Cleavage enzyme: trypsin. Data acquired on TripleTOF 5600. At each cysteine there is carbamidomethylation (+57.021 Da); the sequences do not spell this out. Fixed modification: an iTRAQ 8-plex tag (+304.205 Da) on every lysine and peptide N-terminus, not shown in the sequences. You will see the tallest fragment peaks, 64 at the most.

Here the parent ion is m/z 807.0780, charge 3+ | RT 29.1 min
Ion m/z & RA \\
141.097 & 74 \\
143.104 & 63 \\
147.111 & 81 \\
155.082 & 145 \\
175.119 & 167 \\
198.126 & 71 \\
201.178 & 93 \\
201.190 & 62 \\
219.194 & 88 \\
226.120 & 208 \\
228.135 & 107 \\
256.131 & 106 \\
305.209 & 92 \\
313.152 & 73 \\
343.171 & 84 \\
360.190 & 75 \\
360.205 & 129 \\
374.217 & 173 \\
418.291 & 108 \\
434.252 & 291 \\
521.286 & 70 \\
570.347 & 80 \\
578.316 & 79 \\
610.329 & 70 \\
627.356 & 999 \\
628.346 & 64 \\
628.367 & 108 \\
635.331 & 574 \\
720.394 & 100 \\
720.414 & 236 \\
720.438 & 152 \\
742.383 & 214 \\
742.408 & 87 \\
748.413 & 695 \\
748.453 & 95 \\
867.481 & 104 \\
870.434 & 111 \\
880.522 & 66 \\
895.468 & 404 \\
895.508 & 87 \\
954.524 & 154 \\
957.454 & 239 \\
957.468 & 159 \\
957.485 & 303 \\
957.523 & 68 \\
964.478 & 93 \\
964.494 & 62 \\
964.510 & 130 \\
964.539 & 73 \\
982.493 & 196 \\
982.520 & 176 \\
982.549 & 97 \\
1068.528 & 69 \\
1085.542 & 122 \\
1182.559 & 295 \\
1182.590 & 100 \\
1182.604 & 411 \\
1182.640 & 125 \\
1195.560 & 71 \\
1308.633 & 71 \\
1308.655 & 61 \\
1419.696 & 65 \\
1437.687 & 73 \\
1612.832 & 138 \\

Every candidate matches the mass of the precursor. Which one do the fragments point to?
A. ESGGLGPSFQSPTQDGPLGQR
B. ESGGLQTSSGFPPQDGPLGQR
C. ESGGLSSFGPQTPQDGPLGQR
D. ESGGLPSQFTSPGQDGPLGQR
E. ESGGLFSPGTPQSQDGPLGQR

Choice E, ESGGLFSPGTPQSQDGPLGQR.

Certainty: 99%
Ion assignments:
| m/z | ion |
|---|---|
| 175.119 | y1 |
| 360.205 | y3 |
| 627.356 | y6 |
| 742.383 | y7 |
| 870.434 | y8 |
| 957.468 | y9 |
| 1085.542 | y10 |
| 1182.590 | y11 |
| 1437.687 | y14 |
| 434.252 | b1 |
| 521.286 | b2 |
| 578.316 | b3 |
| 635.331 | b4 |
| 748.413 | b5 |
| 895.468 | b6 |
| 982.520 | b7 |
| 343.171 | y3-NH3 |
| 610.329 | y6-NH3 |
| 1419.696 | y14-H2O |
| 964.510 | b7-H2O |
| 720.414 | a5 |
| 867.481 | a6 |
| 954.524 | a7 |
| 155.082 | int. PG |
| 226.120 | int. PQ |
| 228.135 | int. GGL |
| 256.131 | int. PGT |
| 313.152 | int. PQS |
| 305.209 | tag ion |